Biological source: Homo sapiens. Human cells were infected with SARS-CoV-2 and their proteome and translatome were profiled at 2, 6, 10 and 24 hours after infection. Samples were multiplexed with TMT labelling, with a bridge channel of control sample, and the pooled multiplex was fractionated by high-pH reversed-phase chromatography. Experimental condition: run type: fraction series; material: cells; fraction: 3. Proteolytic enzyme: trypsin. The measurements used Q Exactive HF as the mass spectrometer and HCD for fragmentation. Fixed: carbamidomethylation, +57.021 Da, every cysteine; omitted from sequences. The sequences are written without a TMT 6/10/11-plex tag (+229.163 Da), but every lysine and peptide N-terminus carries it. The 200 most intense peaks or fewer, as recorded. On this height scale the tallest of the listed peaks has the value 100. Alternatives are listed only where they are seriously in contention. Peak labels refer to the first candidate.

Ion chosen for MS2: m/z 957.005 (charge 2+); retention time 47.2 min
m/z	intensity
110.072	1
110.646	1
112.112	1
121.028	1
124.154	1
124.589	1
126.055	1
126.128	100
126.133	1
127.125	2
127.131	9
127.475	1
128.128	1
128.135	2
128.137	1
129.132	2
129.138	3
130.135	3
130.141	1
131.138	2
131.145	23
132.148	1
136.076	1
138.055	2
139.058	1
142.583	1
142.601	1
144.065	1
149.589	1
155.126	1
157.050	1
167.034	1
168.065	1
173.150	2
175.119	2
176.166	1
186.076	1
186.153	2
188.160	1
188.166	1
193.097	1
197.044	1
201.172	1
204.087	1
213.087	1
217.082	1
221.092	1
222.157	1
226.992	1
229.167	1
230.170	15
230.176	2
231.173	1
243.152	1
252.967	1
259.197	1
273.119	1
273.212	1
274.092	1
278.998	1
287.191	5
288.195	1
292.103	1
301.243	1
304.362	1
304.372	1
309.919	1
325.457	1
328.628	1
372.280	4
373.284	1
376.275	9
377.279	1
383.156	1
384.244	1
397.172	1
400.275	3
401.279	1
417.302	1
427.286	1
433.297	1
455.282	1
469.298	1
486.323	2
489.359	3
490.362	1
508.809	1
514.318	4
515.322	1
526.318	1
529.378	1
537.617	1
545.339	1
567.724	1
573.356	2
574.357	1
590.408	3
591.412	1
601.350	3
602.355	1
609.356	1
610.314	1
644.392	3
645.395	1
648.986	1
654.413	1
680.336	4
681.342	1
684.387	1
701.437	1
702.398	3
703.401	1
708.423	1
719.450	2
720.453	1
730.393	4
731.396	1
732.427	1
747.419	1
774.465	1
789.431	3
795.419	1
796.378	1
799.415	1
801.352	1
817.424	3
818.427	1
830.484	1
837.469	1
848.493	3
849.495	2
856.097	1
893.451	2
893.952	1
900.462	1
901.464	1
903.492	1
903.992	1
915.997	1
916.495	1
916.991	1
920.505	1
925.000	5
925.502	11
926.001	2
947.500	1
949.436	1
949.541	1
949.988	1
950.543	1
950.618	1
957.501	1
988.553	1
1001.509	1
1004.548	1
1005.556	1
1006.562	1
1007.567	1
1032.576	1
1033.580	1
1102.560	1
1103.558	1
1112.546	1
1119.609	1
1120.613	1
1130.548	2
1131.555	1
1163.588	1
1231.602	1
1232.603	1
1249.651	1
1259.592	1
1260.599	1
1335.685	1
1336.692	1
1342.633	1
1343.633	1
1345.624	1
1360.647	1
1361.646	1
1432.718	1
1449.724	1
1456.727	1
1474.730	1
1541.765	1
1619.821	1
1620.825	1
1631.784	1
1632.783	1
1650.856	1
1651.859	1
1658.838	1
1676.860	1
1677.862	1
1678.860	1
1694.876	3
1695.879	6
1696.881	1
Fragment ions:
376.275  y1 +K
489.359  y2 +L
590.408  y3 +T
719.450  y4 +E
848.493  y5 +E
949.541  y6 +T
287.191  b1 +G
400.275  b2 +L
514.318  b3 +N
601.350  b4 +S
730.393  b5 +E
817.424  b6 +S
701.437  y4-H2O
830.484  y5-H2O
1032.576  y7-CH4SO
1119.609  y8-CH4SO
1335.685  y10-CH4SO
1449.724  y11-CH4SO
799.415  b6-H2O
900.462  b7-CH4SO
1001.509  b8-CH4SO
1130.548  b9-CH4SO
1259.592  b10-CH4SO
1360.647  b11-CH4SO
259.197  a1
372.280  a2
486.323  a3
573.356  a4
702.398  a5
789.431  a6
925.000  precursor-CH4SO++
230.170  whole tag
126.128  tag reporter
126.133  tag reporter
127.125  tag reporter
127.131  tag reporter
128.128  tag reporter
128.135  tag reporter
128.137  tag reporter
129.132  tag reporter
129.138  tag reporter
130.135  tag reporter
130.141  tag reporter
131.138  tag reporter
131.145  tag reporter
132.148  tag reporter M+1
231.173  whole tag M+1
288.195  b1 M+1
373.284  a2 M+1
377.279  y1 M+1
401.279  b2 M+1
490.362  y2 M+1
515.322  b3 M+1
574.357  a4 M+1
591.412  y3 M+1
602.355  b4 M+1
703.401  a5 M+1
720.453  y4 M+1
731.396  b5 M+1
818.427  b6 M+1
849.495  y5 M+1
901.464  b7-CH4SO M+1
950.543  y6 M+1
1033.580  y7-CH4SO M+1
1120.613  y8-CH4SO M+1
1131.555  b9-CH4SO M+1
1260.599  b10-CH4SO M+1
1336.692  y10-CH4SO M+1
1361.646  b11-CH4SO M+1
Candidates:
1. GLNSESM(ox)TEETLK [confident]
Modified residues: oxidation on M7
Theoretical neutral mass: 1911.9865 Da
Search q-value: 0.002
Taxon: Homo sapiens
Precursor neutral mass: 1911.995 Da